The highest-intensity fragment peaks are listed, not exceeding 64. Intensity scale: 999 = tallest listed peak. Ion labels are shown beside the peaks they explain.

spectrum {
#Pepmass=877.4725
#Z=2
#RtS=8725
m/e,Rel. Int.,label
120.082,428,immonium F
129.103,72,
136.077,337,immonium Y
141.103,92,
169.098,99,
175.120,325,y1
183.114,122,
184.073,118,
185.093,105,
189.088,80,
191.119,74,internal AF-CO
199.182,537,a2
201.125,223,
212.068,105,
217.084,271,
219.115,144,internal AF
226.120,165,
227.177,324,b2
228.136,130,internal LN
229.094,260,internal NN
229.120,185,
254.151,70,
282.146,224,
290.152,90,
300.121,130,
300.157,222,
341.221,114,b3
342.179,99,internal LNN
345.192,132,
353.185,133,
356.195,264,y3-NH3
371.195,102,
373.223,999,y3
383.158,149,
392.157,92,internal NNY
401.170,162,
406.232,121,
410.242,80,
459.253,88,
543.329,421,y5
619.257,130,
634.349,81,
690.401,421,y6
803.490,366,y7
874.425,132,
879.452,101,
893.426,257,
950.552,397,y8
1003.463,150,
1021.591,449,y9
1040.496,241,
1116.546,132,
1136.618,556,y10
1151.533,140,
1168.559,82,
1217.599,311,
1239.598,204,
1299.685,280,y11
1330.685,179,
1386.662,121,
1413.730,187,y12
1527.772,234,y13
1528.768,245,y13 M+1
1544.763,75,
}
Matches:
#1 ILNNYDAFLFGIPTR | 0.99
Formula: C83H124N20O22
Precursor error: +6.0 ppm
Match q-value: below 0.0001
From protein: NAD(P)H quinone oxidoreductase PST2 (PST2, Q59Y37)
Position in protein: 67-81
Protein's organism: Candida albicans
Measured neutral mass: 1752.930 Da
Likely also present: TDTTYPAGFMDVITLEATNEHFR (3+), giving b2 217.08, y3 459.25, y7 874.43, y8 1003.46, y9 1116.55, y10 1217.60, y11 1330.69

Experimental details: The sample derives from Candida albicans. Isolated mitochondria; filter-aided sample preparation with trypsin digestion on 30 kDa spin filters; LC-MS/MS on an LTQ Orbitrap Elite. Recorded for this sample: material: isolated mitochondria; extract: FASP trypsin digest. Peptides were generated by digestion with trypsin. MS2 spectra: HCD, acquired on LTQ Orbitrap Elite.